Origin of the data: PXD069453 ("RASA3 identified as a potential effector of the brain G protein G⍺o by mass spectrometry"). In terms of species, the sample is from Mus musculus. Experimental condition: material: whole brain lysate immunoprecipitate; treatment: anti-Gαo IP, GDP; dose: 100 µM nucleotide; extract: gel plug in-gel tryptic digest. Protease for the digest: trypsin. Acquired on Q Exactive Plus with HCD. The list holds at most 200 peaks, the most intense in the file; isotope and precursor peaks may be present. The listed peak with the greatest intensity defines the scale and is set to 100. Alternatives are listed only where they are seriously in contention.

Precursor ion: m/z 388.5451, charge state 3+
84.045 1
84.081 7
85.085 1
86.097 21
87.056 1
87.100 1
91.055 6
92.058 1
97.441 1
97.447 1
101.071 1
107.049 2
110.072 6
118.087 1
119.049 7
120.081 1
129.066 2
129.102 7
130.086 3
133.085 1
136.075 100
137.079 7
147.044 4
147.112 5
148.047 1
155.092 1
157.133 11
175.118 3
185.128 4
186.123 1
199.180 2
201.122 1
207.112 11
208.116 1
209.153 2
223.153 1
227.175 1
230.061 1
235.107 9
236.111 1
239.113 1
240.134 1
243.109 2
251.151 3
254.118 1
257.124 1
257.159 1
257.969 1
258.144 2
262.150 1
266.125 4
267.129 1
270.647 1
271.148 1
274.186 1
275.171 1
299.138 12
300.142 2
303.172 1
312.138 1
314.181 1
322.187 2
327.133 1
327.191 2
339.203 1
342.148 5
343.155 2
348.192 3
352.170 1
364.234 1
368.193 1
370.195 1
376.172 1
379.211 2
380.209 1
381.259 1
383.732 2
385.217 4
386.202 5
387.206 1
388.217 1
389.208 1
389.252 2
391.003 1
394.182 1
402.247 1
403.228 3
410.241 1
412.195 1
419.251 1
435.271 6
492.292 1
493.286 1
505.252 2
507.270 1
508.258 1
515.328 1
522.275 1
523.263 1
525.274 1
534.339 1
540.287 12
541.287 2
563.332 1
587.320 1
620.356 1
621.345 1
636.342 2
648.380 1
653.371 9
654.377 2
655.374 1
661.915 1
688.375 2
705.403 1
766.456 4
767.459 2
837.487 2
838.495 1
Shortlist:
1. YYALLHQQK, 99%
Elemental formula: C55H82N14O14
Monoisotopic mass: 1162.6135 Da
Backbone bonds with an ion: 7 of 8
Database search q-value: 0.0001
Observed mass: 1162.613 Da
Stretches of unproven order: none
Ion assignments:
* 136.075 = imm(Y)
* 86.097 = imm(L/I)
* 540.287 = y4
* 299.138 = a2
* 157.133 = internal-AL-CO
* 207.112 = internal-YA-CO
* 653.371 = y5
* 235.107 = internal-YA
* 84.081 = imm(K-NH3)
* 137.079 = imm(Y) M+1
* 129.102 = y1-H2O
* 110.072 = imm(H)
* 147.112 = y1
* 386.202 = y3-NH3
* 185.128 = internal-AL
* 766.456 = y6
* 266.125 = internal-HQ
* 385.217 = y3-H2O
* 130.086 = y1-NH3
* 251.151 = internal-LH
* 403.228 = y3
* 348.192 = internal-YAL
* 541.287 = y4 M+1
* 837.487 = y7
* 654.377 = y5 M+1
* 767.459 = y6 M+1
* 199.180 = internal-LL-CO
* 327.191 = y5++
* 258.144 = y2-NH3
* 636.342 = y5-NH3
* 383.732 = y6++
* 300.142 = a2 M+1
* 327.133 = b2
* 275.171 = y2
* 419.251 = y7++
* 84.045 = imm(Q-NH3)
* 507.270 = internal-LHQQ
* 364.234 = internal-LLH
* 523.263 = y4-NH3
* 387.206 = y3-NH3 M+1
* 838.495 = y7 M+1
* 236.111 = internal-YA M+1
* 101.071 = imm(Q)
* 208.116 = internal-YA-CO M+1
* 522.275 = y4-H2O
* 270.647 = y4++
* 257.124 = internal-QQ
* 394.182 = internal-HQQ
* 267.129 = internal-HQ M+1
* 492.292 = internal-LLHQ
* 227.175 = internal-LL
* 87.100 = imm(L/I) M+1
* 223.153 = internal-LH-CO
* 85.085 = imm(K-NH3) M+1
* 257.159 = y2-H2O
* 271.148 = y4++ M+1
Another precursor seems to contribute: AGNVIFR (2+), giving b2 129.066, y1 175.118, b3 243.109, y2 322.187, y3 435.271, y4 534.339, y5 648.380, y6 705.403